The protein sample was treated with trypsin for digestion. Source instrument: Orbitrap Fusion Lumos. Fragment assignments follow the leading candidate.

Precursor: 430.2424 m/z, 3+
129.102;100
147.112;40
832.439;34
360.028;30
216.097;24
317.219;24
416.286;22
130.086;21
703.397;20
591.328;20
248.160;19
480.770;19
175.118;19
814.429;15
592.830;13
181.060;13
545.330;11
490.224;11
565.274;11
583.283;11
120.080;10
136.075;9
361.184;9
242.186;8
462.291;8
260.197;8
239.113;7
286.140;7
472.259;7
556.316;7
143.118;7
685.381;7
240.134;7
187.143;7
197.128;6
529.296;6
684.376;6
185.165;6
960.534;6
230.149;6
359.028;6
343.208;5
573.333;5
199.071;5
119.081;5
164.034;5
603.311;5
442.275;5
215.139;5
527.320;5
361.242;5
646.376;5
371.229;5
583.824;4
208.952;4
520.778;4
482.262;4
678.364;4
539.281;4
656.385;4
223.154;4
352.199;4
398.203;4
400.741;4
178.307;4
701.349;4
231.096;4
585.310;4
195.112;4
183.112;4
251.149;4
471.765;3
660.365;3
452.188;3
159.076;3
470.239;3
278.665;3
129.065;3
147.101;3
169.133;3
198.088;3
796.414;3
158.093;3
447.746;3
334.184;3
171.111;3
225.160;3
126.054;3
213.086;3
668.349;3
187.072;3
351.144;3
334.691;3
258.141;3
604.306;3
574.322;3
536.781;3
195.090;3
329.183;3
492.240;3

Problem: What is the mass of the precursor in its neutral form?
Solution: 1287.705 Da, found by subtracting 1.00728 from the m/z and multiplying the difference by 3.

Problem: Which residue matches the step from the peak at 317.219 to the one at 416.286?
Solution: It works out to 99.067, which fits valine (V) (residue mass 99.068).

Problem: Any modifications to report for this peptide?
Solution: No, nothing to report.

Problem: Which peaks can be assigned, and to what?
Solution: 147.112 [y1]; 260.197 [y2]; 317.219 [y3]; 416.286 [y4]; 545.330 [y5]; 646.376 [y6]; 703.397 [y7]; 352.199 [y7²⁺]; 832.439 [y8]; 960.534 [y9]; 480.770 [y9²⁺]; 216.097 [b2]; 329.183 [b3]; 129.102 [y1-H2O]; 130.086 [y1-NH3]; 242.186 [y2-H2O]; 527.320 [y5-H2O]; 685.381 [y7-H2O]; 814.429 [y8-H2O]; 471.765 [y9-H2O²⁺]; 472.259 [y9-NH3²⁺]; 592.830 [y11-NH3²⁺]; 198.088 [b2-H2O]; 199.071 [b2-NH3]; 286.140 [int EVG]; 371.229 [int IKE]

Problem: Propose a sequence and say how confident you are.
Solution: SQIKEGTEVGLK (99%)

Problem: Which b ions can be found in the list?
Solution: b2 and b3.

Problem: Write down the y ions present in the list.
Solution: y1, y2, y3, y4, y5, y6, y7, y8 and y9.

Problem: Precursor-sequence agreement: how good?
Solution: Theoretical m/z 430.2418; mass error +1.5 ppm.

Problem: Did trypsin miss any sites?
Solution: 1 missed, following K4.